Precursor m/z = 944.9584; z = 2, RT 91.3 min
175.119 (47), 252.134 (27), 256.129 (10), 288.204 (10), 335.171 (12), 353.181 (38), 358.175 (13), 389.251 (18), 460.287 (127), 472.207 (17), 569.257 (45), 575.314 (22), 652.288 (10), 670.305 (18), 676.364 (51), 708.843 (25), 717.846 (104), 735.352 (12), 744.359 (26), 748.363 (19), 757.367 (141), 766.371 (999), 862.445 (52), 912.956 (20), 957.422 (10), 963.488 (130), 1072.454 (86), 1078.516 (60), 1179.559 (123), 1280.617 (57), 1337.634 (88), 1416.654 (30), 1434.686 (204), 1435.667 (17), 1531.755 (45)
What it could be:
- [Gln->pyro-Glu]-QFVPPGTTDTWTDATLR (prob. 99%)
Chemical formula: C85H125N21O28
Calculated mass: 1887.9003 Da
Precursor mass error: +1.0 ppm
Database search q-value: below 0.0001
Organism: Sordaria macrospora
Precursor neutral mass: 1887.902 Da
Marked peaks:
- 766.37: y(14) 2+
- 1434.69: y(13)
- 757.37: y(14)-H2O 2+
- 963.49: y(8)
- 460.29: y(4)
- 1179.56: y(10)
- 717.85: y(13) 2+
- 1337.63: y(12)
- 1078.52: y(9)
- 1280.62: y(11)
- 862.45: y(7)
- 676.36: y(6)
- 175.12: y(1)
- 1531.76: y(14)
- 569.26: int. PPGTTD
- 353.18: int. PPGT
- 252.13: int. PPG
- 708.84: y(13)-H2O 2+
- 575.31: y(5)
- 389.25: y(3)
- 472.21: int. PGTTD
- 358.18: b(3)
- 256.13: int. PGT
- 288.20: y(2)

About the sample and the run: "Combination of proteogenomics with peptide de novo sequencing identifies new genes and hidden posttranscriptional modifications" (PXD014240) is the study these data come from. Sample organism: Sordaria macrospora. The sample: strain: R19027 (wild type); genotype: wild type; genome: PRJNA391581; material: mycelium; time: 7 days; medium: BMM liquid medium; method: trypsin digestion, pH 8. The digesting enzyme was trypsin.